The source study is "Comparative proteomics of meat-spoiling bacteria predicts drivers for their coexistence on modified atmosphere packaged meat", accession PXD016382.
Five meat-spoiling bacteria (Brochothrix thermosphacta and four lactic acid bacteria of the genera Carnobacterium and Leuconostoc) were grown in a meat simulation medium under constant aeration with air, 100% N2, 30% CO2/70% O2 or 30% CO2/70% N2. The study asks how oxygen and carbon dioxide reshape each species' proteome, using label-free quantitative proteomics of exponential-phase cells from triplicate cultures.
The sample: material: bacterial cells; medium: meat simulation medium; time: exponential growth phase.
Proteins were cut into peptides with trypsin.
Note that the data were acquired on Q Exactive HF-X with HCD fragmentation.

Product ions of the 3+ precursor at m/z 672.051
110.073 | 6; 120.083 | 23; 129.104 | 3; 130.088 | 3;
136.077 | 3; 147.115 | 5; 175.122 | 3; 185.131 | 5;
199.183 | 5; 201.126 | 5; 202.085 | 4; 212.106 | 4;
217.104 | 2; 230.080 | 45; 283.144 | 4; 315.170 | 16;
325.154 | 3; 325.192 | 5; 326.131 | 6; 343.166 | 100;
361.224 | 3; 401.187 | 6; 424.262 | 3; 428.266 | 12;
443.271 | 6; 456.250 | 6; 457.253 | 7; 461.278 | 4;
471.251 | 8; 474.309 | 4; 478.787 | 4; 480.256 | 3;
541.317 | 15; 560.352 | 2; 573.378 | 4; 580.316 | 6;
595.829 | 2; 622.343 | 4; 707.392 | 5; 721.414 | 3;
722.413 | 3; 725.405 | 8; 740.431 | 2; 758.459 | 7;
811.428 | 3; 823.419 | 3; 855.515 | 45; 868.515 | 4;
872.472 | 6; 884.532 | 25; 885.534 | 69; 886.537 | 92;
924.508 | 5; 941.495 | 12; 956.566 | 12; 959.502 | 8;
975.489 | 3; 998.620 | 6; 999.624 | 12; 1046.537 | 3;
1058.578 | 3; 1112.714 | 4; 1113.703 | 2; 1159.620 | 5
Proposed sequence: [Carbamidomethyl]-RVDIPSFSVTPGQVISVR
Probability: 30%
Runners-up: RVD[Carbamidomethyl]IPSFSVTPGQVISVR, 30%
Too few site-determining ions to place the modification firmly.
Observed mass: 2013.131 Da
Ions assigned, assuming the first:
175.122,y1
361.224,y3
474.309,y4
573.378,y5
758.459,y7
855.515,y8
428.266,y8^2
956.566,y9
478.787,y9^2
541.317,b4
725.405,b6
872.472,b7
959.502,b8
480.256,b8^2
1058.578,b9
1159.620,b10
580.316,b10^2
707.392,b6-H2O
941.495,b8-H2O
471.251,b8-H2O^2
283.144,int(PGQ)
120.083,immonium F